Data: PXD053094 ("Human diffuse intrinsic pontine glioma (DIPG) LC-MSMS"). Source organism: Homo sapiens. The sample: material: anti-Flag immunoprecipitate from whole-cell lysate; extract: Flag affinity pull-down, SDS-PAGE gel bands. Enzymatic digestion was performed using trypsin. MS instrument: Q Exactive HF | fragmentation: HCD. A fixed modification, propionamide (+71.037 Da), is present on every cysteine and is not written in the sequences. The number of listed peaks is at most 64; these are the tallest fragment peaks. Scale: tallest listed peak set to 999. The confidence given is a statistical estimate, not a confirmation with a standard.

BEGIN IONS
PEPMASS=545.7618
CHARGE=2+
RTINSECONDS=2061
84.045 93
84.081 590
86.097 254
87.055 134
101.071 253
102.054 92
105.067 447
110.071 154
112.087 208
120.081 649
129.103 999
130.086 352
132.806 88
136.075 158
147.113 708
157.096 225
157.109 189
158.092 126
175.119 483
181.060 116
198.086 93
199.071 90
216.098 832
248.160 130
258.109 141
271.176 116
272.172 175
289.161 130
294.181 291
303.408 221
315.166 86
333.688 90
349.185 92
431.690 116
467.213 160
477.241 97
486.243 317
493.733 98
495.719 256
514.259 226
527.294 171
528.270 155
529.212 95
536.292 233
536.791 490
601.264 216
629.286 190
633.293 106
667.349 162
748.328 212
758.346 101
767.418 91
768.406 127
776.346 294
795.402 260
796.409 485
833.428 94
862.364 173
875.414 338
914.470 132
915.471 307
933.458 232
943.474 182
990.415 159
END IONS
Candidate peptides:
1. SQVFDHETK	99%
Mods: none
Chemical formula: C47H71N13O17
Calculated mass: 1089.5091 Da
Precursor mass error: -0.0 ppm
Backbone bonds with an ion: 6 of 8
From protein: Probable RNA-binding protein 19 (RBM19, Q9Y4C8)
Position in protein: 537-545
Observed mass: 1089.509 Da
Order taken from the database: S1-Q2, H6-E7
Labelled peaks:
y1-H2O 129.103
b2 216.098
y1 147.113
immonium F 120.081
immonium K-NH3 84.081
y1-NH3 130.086
y7 875.414
y6 776.346
immonium Q 101.071
y4 514.259
y5 629.286
immonium H 110.071
y2 248.160
y6-H2O 758.346
y8-NH3++ 493.733
b2-H2O 198.086
immonium E-H2O 84.045
immonium E 102.054
b2-NH3 199.071
b3 315.166